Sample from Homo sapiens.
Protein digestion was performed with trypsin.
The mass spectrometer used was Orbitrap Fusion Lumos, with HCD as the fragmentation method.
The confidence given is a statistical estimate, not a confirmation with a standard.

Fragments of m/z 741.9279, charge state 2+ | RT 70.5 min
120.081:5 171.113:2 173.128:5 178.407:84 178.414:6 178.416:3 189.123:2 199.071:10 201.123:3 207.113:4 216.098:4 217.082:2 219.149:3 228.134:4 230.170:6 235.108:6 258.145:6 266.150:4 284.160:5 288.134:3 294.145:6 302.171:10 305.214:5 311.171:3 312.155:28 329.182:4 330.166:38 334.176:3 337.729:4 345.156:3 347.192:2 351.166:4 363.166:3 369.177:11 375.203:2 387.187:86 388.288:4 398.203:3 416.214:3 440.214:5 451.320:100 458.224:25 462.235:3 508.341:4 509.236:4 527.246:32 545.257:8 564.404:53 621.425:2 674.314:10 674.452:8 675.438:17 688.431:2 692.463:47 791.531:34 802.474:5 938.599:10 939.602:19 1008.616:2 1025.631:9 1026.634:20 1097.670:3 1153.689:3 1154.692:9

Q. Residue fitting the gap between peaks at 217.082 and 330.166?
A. Delta = 113.084; match: leucine or isoleucine (L/I) (residue mass 113.084).

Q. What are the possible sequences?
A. {"[Acetyl]-SSLGASFVQIK[TMTpro]": "99%"}

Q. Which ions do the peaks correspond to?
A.
120.081  imm. F
171.113  int LG
173.128  int SL-CO
199.071  b2-H2O+
201.123  int SL
207.113  int SF-CO
216.098  int GAS
217.082  b2+
228.134  int VQ
235.108  int SF
258.145  int SLG
302.171  a3+
305.214  tag ion
312.155  b3-H2O+
329.182  int SLGA
330.166  b3+
334.176  int SFV
363.166  int GASF
369.177  b4-H2O+
375.203  int FVQ
387.187  b4+
440.214  b5-H2O+
451.320  y1+
458.224  b5+
462.235  int SFVQ
527.246  b6-H2O+
545.257  b6+
564.404  y2+
674.314  b7-H2O+
674.452  y3-H2O+
675.438  y3-NH3+
692.463  y3+
791.531  y4+
938.599  y5+
1025.631  y6+
1153.689  y8+

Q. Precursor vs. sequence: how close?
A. The expected m/z is 741.9280, making the error -0.1 ppm.

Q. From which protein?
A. Mitogen-activated protein kinase kinase kinase 20 (MAP3K20, Q9NYL2), residues 2 to 12.

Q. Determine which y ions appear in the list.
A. y1, y2, y3, y4, y5, y6 and y8.